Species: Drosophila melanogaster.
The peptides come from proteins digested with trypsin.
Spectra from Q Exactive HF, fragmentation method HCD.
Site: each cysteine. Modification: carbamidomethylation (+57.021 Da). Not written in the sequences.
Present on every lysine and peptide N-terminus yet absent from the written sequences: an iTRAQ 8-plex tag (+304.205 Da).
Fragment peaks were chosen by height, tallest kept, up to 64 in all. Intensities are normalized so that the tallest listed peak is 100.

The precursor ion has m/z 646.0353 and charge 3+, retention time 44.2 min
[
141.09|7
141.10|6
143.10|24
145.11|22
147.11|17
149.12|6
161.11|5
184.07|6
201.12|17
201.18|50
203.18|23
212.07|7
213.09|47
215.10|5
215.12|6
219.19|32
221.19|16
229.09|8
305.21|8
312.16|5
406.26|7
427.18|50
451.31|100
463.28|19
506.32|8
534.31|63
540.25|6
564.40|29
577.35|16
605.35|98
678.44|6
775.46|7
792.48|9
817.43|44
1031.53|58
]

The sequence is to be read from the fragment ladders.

For the precursor at m/z 646.0353 in charge state 3+, the neutral mass is 1935.084 Da.

y ladder (C-terminus first), start = water + proton (19.018):
y1 451.31: +432.29 = K(+304.21)
y2 564.40: +113.09 = L/I
y3 678.44: +114.04 = N
y4 792.48: +114.04 = N
Subtract the last y ion from the whole peptide (MH+): 1143.61 = an unassigned stretch

b ladder, read from the N-terminal end, beginning with a proton (1.007):
b1 406.26: +405.25 = T with the terminal +304.21
b2 463.28: +57.02 = G
b3 534.31: +71.03 = A
b4 605.35: +71.04 = A
b6 817.43: +212.08 = a gap that may be D + P (this step gives no order)
b8 1031.53: +214.10 = a gap that may be D + V (this step gives no order)

The complement of y 792.48 lies 113.09 from b 1031.53: L/I

Combined: TGAA<212.08><214.10>LNNLK. These steps give only the mass of each gap. Read L as L or I.

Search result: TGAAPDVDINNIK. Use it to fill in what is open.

PD accounts for the 212.08 gap (calc. 212.080).
VD accounts for the 214.10 gap (calc. 214.095).
Calculated mass 1935.089 Da; observed 1935.084 Da.

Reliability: firm
Peaks accounted for: {"451.31": "y1+ +K", "564.40": "y2+ +I", "678.44": "y3+ +N", "792.48": "y4+ +N", "406.26": "b1+ +T", "463.28": "b2+ +G", "534.31": "b3+ +A", "605.35": "b4+ +A", "817.43": "b6+ +PD", "1031.53": "b8+ +VD", "775.46": "y4-NH3+", "506.32": "a3+", "577.35": "a4+", "213.09": "internal PD", "215.10": "internal DV", "229.09": "internal NN", "312.16": "internal PDV", "427.18": "internal PDVD", "305.21": "intact tag"}